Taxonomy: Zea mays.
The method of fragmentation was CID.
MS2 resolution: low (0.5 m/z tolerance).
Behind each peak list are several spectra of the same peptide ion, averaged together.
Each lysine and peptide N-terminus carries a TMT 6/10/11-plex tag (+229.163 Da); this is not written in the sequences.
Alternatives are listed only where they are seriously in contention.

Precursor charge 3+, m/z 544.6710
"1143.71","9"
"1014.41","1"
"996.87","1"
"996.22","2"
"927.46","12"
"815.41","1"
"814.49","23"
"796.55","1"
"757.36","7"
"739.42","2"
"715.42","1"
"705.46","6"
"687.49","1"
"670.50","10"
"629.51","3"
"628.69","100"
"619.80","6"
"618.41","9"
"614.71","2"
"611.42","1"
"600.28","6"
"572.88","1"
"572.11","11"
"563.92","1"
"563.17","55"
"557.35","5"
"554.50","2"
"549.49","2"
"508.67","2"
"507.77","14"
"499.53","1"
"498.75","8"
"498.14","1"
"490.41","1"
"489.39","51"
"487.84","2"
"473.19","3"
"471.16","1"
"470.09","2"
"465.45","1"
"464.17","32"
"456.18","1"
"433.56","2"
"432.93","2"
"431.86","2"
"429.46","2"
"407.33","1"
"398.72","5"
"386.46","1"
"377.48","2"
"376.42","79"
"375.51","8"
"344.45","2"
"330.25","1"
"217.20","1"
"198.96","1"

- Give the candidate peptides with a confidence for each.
  LDVLSGLSEIK (prob. 0.99)

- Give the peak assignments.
  y1 = 376.42, y1 13C = 377.48, b6-H2O 2+ = 398.72, y6-H2O 2+ = 429.46, b7 2+ = 464.17, y2 = 489.39, y2 13C = 490.41, b8-H2O 2+ = 498.75, b8 2+ = 507.77, b3 = 557.35, b9-H2O 2+ = 563.17, b9 2+ = 572.11, y3 = 618.41, b10-H2O 2+ = 619.80, b10 2+ = 628.69, b4 = 670.50, y4 = 705.46, b5-H2O = 739.42, b5 = 757.36, b6 = 814.49, b6 13C = 815.41, b7 = 927.46, b9 = 1143.71

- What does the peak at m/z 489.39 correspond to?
  Peak m/z 489.39 -> y2: the last 2 residues (IK), charge 1+.

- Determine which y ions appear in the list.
  y1, y2, y3 and y4.